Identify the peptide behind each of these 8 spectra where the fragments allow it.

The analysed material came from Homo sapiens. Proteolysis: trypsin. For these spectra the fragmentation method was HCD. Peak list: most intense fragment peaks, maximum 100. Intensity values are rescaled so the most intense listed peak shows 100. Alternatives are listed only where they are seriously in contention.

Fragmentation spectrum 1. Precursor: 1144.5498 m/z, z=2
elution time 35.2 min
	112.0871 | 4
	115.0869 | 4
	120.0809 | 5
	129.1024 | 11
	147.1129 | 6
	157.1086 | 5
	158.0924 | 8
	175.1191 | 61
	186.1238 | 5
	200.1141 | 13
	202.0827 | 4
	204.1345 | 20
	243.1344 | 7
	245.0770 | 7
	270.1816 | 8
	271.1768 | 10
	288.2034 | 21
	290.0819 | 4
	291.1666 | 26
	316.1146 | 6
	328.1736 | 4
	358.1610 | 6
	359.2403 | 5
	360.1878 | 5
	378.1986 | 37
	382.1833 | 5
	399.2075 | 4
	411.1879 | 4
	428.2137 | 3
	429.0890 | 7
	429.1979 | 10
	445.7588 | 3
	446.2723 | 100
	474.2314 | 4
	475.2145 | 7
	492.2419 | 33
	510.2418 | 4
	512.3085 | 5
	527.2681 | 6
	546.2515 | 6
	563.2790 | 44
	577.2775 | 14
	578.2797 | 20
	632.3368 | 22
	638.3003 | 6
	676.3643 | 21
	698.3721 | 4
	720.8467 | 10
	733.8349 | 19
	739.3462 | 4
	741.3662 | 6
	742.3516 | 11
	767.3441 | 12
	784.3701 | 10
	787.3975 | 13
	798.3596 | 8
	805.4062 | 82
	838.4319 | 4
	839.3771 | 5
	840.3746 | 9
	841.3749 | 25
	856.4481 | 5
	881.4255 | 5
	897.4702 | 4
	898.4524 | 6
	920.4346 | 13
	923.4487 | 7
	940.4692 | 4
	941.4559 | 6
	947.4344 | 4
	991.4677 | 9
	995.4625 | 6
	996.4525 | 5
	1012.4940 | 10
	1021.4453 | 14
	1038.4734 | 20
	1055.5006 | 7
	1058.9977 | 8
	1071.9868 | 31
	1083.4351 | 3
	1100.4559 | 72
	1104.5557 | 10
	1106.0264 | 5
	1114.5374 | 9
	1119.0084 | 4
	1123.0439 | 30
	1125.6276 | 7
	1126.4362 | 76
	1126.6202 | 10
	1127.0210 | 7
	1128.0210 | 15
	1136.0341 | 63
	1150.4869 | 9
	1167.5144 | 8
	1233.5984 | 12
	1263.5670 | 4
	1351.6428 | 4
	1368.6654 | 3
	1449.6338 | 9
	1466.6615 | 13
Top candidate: [+43.0058]-RQAQQERDELADEIANSSGK
How sure: 0.99
Theoretical neutral mass: 2287.0789 Da
Share of listed intensity explained: 47%
Bonds covered: 18 of 19
Organism: Homo sapiens
Interpreted peaks: {"147.1129": "y1", "204.1345": "y2", "291.1666": "y3", "378.1986": "y4", "492.2419": "y5", "563.2790": "y6", "676.3643": "y7", "805.4062": "y8", "920.4346": "y9", "991.4677": "y10", "1104.5557": "y11", "1233.5984": "y12", "881.4255": "y16 2+", "200.1141": "b1", "328.1736": "b2", "399.2075": "b3", "527.2681": "b4", "784.3701": "b6", "940.4692": "b7", "1055.5006": "b8", "1368.6654": "b11", "742.3516": "b12 2+", "129.1024": "y1-H2O", "186.1238": "y2-H2O", "360.1878": "y4-H2O", "474.2314": "y5-H2O", "475.2145": "y5-NH3", "546.2515": "y6-NH3", "787.3975": "y8-H2O", "382.1833": "b3-NH3", "510.2418": "b4-NH3", "638.3003": "b5-NH3", "767.3441": "b6-NH3", "923.4487": "b7-NH3", "1038.4734": "b8-NH3", "1167.5144": "b9-NH3", "1351.6428": "b11-NH3", "1466.6615": "b12-NH3", "733.8349": "b12-NH3 2+", "798.3596": "b13-NH3 2+", "947.4344": "b16-NH3 2+", "1136.0341": "p-NH3 2+", "202.0827": "NS internal", "243.1344": "EL internal", "245.0770": "DE internal", "316.1146": "ADE internal", "358.1610": "DEL internal", "428.2137": "EIAN internal", "429.1979": "DELA internal", "112.0871": "immonium R-NH3"}

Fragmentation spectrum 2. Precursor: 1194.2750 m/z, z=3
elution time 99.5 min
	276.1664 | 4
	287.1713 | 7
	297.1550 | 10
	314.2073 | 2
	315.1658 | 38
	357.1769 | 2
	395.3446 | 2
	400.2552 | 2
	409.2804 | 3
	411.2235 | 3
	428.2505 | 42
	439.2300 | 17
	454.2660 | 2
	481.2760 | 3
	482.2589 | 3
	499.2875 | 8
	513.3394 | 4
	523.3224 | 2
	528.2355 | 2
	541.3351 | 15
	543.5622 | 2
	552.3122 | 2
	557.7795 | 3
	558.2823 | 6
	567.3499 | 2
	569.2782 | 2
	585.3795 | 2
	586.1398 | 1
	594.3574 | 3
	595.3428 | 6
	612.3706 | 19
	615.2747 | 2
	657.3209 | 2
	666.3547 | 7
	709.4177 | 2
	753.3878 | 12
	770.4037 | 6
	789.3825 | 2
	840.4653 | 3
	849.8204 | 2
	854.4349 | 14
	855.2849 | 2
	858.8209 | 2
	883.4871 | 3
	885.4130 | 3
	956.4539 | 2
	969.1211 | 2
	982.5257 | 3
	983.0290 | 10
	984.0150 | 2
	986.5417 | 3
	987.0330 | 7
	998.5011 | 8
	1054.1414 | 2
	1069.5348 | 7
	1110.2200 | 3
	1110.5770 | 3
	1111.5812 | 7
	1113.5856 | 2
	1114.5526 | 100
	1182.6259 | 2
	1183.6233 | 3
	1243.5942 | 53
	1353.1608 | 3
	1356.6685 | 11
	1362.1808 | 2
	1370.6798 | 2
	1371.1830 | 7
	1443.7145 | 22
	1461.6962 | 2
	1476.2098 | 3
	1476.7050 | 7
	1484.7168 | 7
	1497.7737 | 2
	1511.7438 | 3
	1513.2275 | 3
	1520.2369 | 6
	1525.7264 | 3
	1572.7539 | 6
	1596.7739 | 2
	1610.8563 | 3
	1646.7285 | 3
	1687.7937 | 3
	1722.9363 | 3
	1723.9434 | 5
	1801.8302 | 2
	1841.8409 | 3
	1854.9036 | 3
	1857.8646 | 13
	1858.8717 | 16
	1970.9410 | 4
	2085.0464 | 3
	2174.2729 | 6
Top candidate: NSLLIAPMPTASTAQILGNNESIEPYTSNIYTR selected as M+1
How sure: 0.90
Theoretical neutral mass: 3578.7927 Da
Share of listed intensity explained: 75%
Bonds covered: 19 of 32
Organism: Homo sapiens
Interpreted peaks: {"276.1664": "y2", "439.2300": "y3", "552.3122": "y4", "666.3547": "y5", "753.3878": "y6", "854.4349": "y7", "1114.5526": "y9", "557.7795": "y9 2+", "1243.5942": "y10", "1356.6685": "y11", "1443.7145": "y12", "1572.7539": "y13", "1857.8646": "y16", "1970.9410": "y17", "1370.6798": "y25 2+", "1484.7168": "y27 2+", "1520.2369": "y28 2+", "315.1658": "b3", "428.2505": "b4", "541.3351": "b5", "612.3706": "b6", "709.4177": "b7", "840.4653": "b8", "1722.9363": "b17", "1476.2098": "y27-NH3 2+", "297.1550": "b3-H2O", "411.2235": "b4-NH3", "523.3224": "b5-H2O", "594.3574": "b6-H2O", "595.3428": "b6-NH3", "287.1713": "a3", "400.2552": "a4", "513.3394": "a5", "314.2073": "SLL internal", "357.1769": "PTAS internal", "558.2823": "y9 2+ isotope", "1371.1830": "y25 2+ isotope", "1476.7050": "y27-NH3 2+ isotope", "1723.9434": "b17 isotope", "1858.8717": "y16 isotope"}

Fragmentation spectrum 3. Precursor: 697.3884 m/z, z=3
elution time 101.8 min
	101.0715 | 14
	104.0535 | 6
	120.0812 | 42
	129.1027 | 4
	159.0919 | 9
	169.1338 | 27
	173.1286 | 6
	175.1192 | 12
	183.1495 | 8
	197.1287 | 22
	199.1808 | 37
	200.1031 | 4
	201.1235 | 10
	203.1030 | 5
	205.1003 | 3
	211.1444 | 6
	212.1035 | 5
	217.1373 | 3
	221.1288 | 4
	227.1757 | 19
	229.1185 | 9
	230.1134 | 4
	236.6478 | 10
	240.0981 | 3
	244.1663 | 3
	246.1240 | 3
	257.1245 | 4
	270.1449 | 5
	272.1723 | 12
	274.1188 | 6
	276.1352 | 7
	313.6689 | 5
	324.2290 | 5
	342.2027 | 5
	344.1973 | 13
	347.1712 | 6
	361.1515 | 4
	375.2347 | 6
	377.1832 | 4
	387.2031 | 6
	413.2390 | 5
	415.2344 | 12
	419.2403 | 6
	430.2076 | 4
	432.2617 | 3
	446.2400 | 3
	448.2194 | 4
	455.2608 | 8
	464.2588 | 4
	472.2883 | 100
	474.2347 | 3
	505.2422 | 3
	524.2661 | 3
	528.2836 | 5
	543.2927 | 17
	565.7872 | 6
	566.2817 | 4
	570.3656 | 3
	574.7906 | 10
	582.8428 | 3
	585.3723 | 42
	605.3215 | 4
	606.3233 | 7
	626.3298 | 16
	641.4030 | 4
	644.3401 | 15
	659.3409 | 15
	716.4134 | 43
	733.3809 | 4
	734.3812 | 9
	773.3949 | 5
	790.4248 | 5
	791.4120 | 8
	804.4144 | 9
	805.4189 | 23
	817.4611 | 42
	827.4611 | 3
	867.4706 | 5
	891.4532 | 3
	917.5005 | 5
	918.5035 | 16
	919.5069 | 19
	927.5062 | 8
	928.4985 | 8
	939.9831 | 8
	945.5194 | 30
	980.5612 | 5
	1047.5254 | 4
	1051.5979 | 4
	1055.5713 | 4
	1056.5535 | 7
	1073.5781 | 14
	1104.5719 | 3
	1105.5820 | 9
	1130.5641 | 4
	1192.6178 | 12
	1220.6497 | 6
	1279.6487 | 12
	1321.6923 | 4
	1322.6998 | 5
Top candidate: LLPVFAQTFQQTMLPSIR
How sure: 0.99
Theoretical neutral mass: 2089.1394 Da
Share of listed intensity explained: 64%
Bonds covered: 14 of 17
Organism: Homo sapiens
Interpreted peaks: {"175.1192": "y1", "375.2347": "y3", "472.2883": "y4", "236.6478": "y4 2+", "585.3723": "y5", "716.4134": "y6", "817.4611": "y7", "945.5194": "y8", "1073.5781": "y9", "1220.6497": "y10", "1321.6923": "y11", "227.1757": "b2", "324.2290": "b3", "570.3656": "b5", "641.4030": "b6", "455.2608": "y4-NH3", "927.5062": "y8-H2O", "928.4985": "y8-NH3", "464.2588": "y8-H2O 2+", "1055.5713": "y9-H2O", "1056.5535": "y9-NH3", "528.2836": "y9-H2O 2+", "199.1808": "a2", "169.1338": "PV-CO internal", "183.1495": "LP-CO internal", "197.1287": "PV internal", "200.1031": "AQ internal", "211.1444": "LP internal", "212.1035": "QT-H2O internal", "230.1134": "QT internal", "257.1245": "QQ internal", "276.1352": "FQ internal", "344.1973": "PVF internal", "347.1712": "FAQ internal", "361.1515": "QTM internal", "377.1832": "QTF internal", "415.2344": "PVFA internal", "446.2400": "VFAQ internal", "448.2194": "FAQT internal", "505.2422": "QTFQ internal", "543.2927": "PVFAQ internal", "644.3401": "PVFAQT internal", "101.0715": "immonium Q", "104.0535": "immonium M", "120.0812": "immonium F", "1322.6998": "y11 isotope"}
Probable co-eluting peptide: ISSWLAQWFPR [z=2] - b2 201.1235, y2 272.1723, y3 419.2403, b4 474.2347, y4 605.3215, y5 733.3809, y6 804.4144, y7 917.5005

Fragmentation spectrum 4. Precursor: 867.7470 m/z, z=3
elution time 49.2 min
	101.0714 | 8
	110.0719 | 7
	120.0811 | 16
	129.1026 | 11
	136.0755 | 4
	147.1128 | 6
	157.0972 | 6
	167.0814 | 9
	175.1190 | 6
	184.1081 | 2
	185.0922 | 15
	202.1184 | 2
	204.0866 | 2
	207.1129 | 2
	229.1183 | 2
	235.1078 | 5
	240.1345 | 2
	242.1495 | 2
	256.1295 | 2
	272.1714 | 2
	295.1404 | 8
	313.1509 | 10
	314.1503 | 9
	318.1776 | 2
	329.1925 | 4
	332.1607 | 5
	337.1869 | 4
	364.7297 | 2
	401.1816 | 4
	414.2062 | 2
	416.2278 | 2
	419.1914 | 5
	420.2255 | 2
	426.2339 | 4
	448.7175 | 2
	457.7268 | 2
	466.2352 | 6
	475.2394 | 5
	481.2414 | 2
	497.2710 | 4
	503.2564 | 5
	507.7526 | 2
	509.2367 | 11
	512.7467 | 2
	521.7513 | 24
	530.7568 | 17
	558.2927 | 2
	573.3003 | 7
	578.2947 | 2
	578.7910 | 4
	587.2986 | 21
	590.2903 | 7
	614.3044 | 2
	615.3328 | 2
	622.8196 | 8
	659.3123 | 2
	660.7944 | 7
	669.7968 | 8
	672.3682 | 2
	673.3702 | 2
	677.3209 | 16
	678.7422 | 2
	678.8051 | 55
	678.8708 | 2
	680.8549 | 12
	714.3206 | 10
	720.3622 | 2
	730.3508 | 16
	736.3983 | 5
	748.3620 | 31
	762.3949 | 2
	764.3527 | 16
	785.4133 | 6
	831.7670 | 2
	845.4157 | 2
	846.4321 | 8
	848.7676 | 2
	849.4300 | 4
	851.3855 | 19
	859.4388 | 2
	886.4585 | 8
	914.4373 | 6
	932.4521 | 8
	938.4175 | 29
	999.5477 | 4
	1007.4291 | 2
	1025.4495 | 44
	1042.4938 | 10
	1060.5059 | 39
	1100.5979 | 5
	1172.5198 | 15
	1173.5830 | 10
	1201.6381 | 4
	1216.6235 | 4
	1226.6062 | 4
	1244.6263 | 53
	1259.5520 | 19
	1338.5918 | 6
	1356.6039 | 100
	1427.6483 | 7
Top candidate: EELHPAAPSQLAPSFSSSSSSSSGPR selected as M+1
How sure: 0.90
Theoretical neutral mass: 2599.2150 Da
Share of listed intensity explained: 83%
Bonds covered: 20 of 25
Organism: Homo sapiens
Interpreted peaks: {"175.1190": "y1", "272.1714": "y2", "329.1925": "y3", "416.2278": "y4", "503.2564": "y5", "590.2903": "y6", "764.3527": "y8", "851.3855": "y9", "938.4175": "y10", "1025.4495": "y11", "1172.5198": "y12", "1259.5520": "y13", "1356.6039": "y14", "678.8051": "y14 2+", "1427.6483": "y15", "714.3206": "y15 2+", "509.2367": "b4", "677.3209": "b6", "748.3620": "b7", "845.4157": "b8", "932.4521": "b9", "1060.5059": "b10", "530.7568": "b10 2+", "1173.5830": "b11", "587.2986": "b11 2+", "1244.6263": "b12", "622.8196": "b12 2+", "1338.5918": "y14-H2O", "669.7968": "y14-H2O 2+", "659.3123": "b6-H2O", "730.3508": "b7-H2O", "414.2062": "b8-H2O 2+", "914.4373": "b9-H2O", "457.7268": "b9-H2O 2+", "1042.4938": "b10-H2O", "521.7513": "b10-H2O 2+", "578.2947": "b11-H2O 2+", "578.7910": "b11-NH3 2+", "1226.6062": "b12-H2O", "614.3044": "b12-NH3 2+", "481.2414": "a4", "157.0972": "PS-CO internal", "167.0814": "PS-H2O internal", "185.0922": "PS internal", "207.1129": "SF-CO internal", "235.1078": "SF internal", "240.1345": "PAA internal", "242.1495": "QL internal", "256.1295": "APS internal", "295.1404": "PSQ-H2O internal", "313.1509": "PSQ internal", "314.1503": "PSF-H2O internal", "332.1607": "PSF internal", "337.1869": "PAAP internal", "419.1914": "PSFS internal", "426.2339": "PSQL internal", "497.2710": "PSQLA internal", "101.0714": "immonium Q", "110.0719": "immonium H", "120.0811": "immonium F"}

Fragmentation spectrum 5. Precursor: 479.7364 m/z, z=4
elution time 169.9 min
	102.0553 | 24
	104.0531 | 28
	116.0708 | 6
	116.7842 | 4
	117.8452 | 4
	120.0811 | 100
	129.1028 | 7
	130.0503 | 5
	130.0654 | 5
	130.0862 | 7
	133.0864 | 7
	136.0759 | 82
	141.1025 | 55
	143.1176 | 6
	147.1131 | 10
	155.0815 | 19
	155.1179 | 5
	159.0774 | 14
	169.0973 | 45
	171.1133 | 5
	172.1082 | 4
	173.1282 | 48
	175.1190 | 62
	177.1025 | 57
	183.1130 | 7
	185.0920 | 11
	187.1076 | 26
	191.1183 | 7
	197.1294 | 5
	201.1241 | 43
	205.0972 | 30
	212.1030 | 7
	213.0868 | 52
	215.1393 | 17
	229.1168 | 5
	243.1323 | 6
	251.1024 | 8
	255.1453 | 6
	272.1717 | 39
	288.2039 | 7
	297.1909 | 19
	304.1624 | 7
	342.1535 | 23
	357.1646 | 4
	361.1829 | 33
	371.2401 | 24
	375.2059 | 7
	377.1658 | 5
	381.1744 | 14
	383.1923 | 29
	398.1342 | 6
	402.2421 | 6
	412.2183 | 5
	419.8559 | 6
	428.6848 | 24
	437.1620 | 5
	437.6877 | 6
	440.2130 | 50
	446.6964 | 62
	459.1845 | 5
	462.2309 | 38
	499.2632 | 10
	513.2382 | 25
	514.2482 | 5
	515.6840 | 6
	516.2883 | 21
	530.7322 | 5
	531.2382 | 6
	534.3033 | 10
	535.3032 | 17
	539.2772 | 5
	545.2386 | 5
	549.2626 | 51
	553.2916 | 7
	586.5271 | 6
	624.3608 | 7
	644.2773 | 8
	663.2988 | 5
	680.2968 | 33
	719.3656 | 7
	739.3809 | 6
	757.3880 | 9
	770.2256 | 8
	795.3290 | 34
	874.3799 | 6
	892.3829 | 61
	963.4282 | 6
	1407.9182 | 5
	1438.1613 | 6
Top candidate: GFIGPGIDVPAPDMSTGER
How sure: 0.99
Theoretical neutral mass: 1914.9146 Da
Share of listed intensity explained: 43%
Bonds covered: 12 of 18
Organism: Homo sapiens
Interpreted peaks: {"175.1190": "y1", "304.1624": "y2", "361.1829": "y3", "462.2309": "y4", "549.2626": "y5", "680.2968": "y6", "795.3290": "y7", "892.3829": "y8", "446.6964": "y8 2+", "963.4282": "y9", "205.0972": "b2", "375.2059": "b4", "757.3880": "b8", "874.3799": "y8-H2O", "437.6877": "y8-H2O 2+", "739.3809": "b8-H2O", "177.1025": "a2", "212.1030": "GPG internal", "381.1744": "PAPD internal", "383.1923": "PGID internal", "102.0553": "immonium E", "104.0531": "immonium M", "120.0811": "immonium F"}

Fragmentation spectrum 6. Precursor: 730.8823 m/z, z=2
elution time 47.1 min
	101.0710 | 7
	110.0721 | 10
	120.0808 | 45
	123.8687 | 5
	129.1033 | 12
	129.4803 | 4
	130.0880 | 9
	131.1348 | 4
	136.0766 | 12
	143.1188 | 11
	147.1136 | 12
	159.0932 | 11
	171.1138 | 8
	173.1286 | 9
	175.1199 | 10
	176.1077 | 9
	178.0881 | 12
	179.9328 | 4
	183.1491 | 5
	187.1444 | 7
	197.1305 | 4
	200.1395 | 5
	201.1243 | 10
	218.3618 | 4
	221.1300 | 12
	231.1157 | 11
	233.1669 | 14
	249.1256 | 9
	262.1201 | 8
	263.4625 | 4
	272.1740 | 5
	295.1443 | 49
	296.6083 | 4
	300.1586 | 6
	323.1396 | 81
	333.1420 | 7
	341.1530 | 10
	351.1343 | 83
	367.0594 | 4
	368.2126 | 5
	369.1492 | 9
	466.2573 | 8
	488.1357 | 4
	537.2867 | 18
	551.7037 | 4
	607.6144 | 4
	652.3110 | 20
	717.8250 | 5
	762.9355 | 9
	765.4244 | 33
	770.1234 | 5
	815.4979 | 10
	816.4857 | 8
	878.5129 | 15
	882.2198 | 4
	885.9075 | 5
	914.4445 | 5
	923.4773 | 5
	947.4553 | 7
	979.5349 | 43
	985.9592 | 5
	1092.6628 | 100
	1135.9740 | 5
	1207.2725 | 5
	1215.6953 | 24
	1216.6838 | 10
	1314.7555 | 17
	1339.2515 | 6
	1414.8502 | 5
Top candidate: [+42.0106]-YYITIIDAPGHR
How sure: 0.99
Theoretical neutral mass: 1459.7460 Da
Share of listed intensity explained: 25%
Bonds covered: 6 of 11
Organism: Homo sapiens
Interpreted peaks: {"175.1199": "y1", "466.2573": "y4", "537.2867": "y5", "652.3110": "y6", "979.5349": "y9", "369.1492": "b2", "351.1343": "b2-H2O", "178.0881": "a1", "341.1530": "a2", "300.1586": "IDA internal", "110.0721": "immonium H", "136.0766": "immonium Y"}

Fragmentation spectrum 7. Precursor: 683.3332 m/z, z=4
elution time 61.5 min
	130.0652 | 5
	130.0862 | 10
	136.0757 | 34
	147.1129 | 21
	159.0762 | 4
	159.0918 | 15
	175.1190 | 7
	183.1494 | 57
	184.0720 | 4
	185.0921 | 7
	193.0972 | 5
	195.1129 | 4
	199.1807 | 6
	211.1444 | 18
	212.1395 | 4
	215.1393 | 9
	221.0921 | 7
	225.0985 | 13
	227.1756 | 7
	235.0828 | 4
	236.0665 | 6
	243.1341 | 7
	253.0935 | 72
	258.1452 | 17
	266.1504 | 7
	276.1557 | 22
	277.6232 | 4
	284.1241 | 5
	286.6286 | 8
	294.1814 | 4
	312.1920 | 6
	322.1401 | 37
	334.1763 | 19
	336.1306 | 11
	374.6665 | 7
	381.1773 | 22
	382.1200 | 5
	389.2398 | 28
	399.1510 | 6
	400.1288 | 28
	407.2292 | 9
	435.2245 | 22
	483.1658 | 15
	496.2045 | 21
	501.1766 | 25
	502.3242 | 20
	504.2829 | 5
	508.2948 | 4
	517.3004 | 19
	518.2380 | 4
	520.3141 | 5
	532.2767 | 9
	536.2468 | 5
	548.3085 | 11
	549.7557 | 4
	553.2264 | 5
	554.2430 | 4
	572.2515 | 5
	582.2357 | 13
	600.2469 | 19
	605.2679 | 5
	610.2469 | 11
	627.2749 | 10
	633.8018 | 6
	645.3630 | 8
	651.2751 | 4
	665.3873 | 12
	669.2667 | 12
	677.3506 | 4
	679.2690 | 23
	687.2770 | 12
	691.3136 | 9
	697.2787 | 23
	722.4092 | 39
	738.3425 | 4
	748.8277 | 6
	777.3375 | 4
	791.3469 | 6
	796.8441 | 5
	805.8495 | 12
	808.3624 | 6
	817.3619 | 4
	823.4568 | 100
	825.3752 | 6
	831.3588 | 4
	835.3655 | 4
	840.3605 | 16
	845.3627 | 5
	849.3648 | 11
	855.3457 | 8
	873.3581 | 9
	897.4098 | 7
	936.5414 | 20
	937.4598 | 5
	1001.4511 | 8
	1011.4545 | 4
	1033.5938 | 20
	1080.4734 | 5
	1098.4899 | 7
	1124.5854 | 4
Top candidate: DHM[+15.9949]TVSWKPPADDGGSPITGYLLEK
How sure: 0.99
Theoretical neutral mass: 2729.3007 Da
Share of listed intensity explained: 82%
Bonds covered: 22 of 24
Organism: Homo sapiens
Interpreted peaks: {"147.1129": "y1", "276.1557": "y2", "389.2398": "y3", "502.3242": "y4", "665.3873": "y5", "722.4092": "y6", "823.4568": "y7", "936.5414": "y8", "1033.5938": "y9", "517.3004": "y9 2+", "253.0935": "b2", "400.1288": "b3", "501.1766": "b4", "600.2469": "b5", "687.2770": "b6", "873.3581": "b7", "1001.4511": "b8", "549.7557": "b9 2+", "633.8018": "b11 2+", "691.3136": "b12 2+", "748.8277": "b13 2+", "777.3375": "b14 2+", "805.8495": "b15 2+", "849.3648": "b16 2+", "130.0862": "y1-NH3", "258.1452": "y2-H2O", "508.2948": "y9-H2O 2+", "235.0828": "b2-H2O", "336.1306": "b3-CH4SO", "382.1200": "b3-H2O", "483.1658": "b4-H2O", "536.2468": "b5-CH4SO", "582.2357": "b5-H2O", "669.2667": "b6-H2O", "855.3457": "b7-H2O", "937.4598": "b8-CH4SO", "796.8441": "b15-H2O 2+", "840.3605": "b16-H2O 2+", "225.0985": "a2", "572.2515": "a5", "845.3627": "a7", "159.0762": "TG internal", "183.1494": "PI-CO internal", "185.0921": "SP internal", "193.0972": "GY-CO internal", "195.1129": "PP internal", "199.1807": "LL-CO internal", "211.1444": "PI internal", "215.1393": "IT internal", "221.0921": "GY internal", "227.1756": "LL internal", "243.1341": "LE internal", "266.1504": "PPA internal", "284.1241": "PAD internal", "294.1814": "PIT-H2O internal", "312.1920": "PIT internal", "322.1401": "TGY internal", "334.1763": "GYL internal", "381.1773": "PPAD internal", "399.1510": "PADD internal", "435.2245": "ITGY internal", "496.2045": "PPADD internal", "532.2767": "PITGY internal", "553.2264": "PPADDG internal", "645.3630": "PITGYL internal", "136.0757": "immonium Y", "159.0918": "immonium W"}

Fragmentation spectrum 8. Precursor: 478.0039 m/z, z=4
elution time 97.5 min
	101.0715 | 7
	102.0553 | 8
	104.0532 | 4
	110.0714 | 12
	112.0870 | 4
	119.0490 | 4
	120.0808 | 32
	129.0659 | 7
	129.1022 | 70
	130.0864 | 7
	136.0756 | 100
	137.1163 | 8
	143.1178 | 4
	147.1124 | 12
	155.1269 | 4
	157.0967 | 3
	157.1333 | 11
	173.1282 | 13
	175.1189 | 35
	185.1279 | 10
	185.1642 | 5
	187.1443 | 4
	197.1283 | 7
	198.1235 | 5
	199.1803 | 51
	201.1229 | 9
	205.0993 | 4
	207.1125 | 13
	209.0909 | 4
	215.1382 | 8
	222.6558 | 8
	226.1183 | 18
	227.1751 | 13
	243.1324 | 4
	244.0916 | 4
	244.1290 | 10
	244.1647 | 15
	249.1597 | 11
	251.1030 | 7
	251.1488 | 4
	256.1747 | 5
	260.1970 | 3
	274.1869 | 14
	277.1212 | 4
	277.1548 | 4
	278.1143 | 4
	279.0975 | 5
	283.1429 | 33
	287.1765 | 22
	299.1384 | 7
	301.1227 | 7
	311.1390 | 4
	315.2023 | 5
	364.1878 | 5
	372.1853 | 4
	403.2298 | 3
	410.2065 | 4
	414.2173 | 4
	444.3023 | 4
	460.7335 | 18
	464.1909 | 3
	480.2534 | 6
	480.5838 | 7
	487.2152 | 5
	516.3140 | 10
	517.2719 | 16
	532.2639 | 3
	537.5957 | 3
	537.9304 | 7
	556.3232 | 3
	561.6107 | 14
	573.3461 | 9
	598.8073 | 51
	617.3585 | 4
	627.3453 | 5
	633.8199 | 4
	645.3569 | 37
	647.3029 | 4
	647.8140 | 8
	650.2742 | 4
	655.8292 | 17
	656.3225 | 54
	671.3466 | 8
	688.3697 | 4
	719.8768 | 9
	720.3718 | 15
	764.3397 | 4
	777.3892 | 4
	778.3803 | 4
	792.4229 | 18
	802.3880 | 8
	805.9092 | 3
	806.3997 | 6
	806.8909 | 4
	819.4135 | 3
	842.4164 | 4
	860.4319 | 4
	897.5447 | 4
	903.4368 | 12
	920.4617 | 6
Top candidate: ILAGDKN[+0.9840]YITMDELRR
How sure: 0.70
Also possible: ILAGDKNYITMDELRR selected as M+1 (0.30)
The extra dalton could be deamidation or an isotope peak.
Organism: Homo sapiens
Interpreted peaks, assuming the first: {"175.1189": "y1", "444.3023": "y3", "222.6558": "y3 2+", "573.3461": "y4", "287.1765": "y4 2+", "688.3697": "y5", "819.4135": "y6", "410.2065": "y6 2+", "920.4617": "y7", "460.7335": "y7 2+", "517.2719": "y8 2+", "598.8073": "y9 2+", "656.3225": "y10 2+", "720.3718": "y11 2+", "480.5838": "y11 3+", "806.3997": "y13 2+", "537.9304": "y13 3+", "561.6107": "y14 3+", "227.1751": "b2", "556.3232": "y4-NH3", "671.3466": "y5-NH3", "802.3880": "y6-NH3", "903.4368": "y7-NH3", "647.8140": "y10-NH3 2+", "199.1803": "a2", "101.0715": "AG-CO internal", "129.0659": "AG internal", "157.1333": "LA-CO internal", "185.1279": "LA internal", "187.1443": "IT-CO internal", "197.1283": "IT-H2O internal", "215.1382": "IT internal", "243.1324": "EL internal", "244.0916": "AGD internal", "244.1290": "DK internal", "249.1597": "YI-CO internal", "251.1030": "N[+0.9840]Y-CO internal", "277.1548": "YI internal", "279.0975": "N[+0.9840]Y internal", "372.1853": "AGDK internal", "102.0553": "immonium E", "104.0532": "immonium M", "112.0870": "immonium R-NH3", "136.0756": "immonium Y"}